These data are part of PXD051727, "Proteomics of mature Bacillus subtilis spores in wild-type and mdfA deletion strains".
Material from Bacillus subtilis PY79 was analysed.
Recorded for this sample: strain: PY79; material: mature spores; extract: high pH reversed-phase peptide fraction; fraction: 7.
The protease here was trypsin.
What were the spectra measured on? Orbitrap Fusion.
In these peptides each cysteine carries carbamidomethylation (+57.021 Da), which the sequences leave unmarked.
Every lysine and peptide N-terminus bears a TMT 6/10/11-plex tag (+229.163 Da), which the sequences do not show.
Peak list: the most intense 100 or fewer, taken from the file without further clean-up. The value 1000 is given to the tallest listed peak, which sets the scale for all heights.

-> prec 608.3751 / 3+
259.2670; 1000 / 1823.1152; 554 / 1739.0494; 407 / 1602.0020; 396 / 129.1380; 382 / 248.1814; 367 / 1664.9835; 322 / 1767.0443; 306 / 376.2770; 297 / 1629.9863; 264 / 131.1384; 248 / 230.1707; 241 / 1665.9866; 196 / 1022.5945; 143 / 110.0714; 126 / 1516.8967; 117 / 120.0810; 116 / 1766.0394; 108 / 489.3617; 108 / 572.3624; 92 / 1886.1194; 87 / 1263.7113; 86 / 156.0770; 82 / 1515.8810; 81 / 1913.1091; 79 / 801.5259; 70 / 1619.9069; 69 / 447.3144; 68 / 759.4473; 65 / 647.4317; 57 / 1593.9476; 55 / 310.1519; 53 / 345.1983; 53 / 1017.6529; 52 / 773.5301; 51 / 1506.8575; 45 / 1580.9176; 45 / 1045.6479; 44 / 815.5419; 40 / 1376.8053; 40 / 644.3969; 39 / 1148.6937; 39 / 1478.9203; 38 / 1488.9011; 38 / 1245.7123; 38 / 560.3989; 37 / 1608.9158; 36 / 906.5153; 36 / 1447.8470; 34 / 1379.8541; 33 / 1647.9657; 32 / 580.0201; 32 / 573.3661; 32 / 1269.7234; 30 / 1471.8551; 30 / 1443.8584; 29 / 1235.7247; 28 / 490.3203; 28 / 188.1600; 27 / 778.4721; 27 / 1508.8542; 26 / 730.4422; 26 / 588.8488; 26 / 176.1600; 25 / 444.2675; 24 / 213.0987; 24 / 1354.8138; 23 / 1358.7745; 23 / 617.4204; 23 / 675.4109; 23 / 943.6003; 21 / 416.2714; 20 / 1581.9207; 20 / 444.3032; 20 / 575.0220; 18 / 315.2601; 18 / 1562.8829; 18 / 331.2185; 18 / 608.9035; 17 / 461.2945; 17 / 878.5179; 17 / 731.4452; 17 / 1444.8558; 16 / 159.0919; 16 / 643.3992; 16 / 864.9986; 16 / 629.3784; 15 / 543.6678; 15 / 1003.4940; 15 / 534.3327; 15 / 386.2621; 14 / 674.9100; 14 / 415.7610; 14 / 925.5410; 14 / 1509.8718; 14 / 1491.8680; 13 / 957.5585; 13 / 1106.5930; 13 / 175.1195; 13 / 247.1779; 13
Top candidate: DVKPFMSIAK
How sure: 99%
Modifications: only the fixed ones; Intensity explained: 34%; Bonds covered: 9 of 9; Precursor neutral mass: 1822.103 Da; Stretches of unproven order: none
Explained peaks:
y1 376.2770
y2 447.3144
y3 560.3989
y4 647.4317
y5 778.4721
y6 925.5410
y7 1022.5945
y8 1379.8541
y9 1478.9203
b1 345.1983
b2 444.2675
b3 801.5259
b5 1045.6479
b6²⁺ 588.8488
b7 1263.7113
b8 1376.8053
b9 1447.8470
b7-H2O 1245.7123
a2 416.2714
a3 773.5301
a5 1017.6529
a7 1235.7247
precursor 1823.1152
imm F 120.0810
whole tag 230.1707
tag reporter 129.1380
tag reporter 131.1384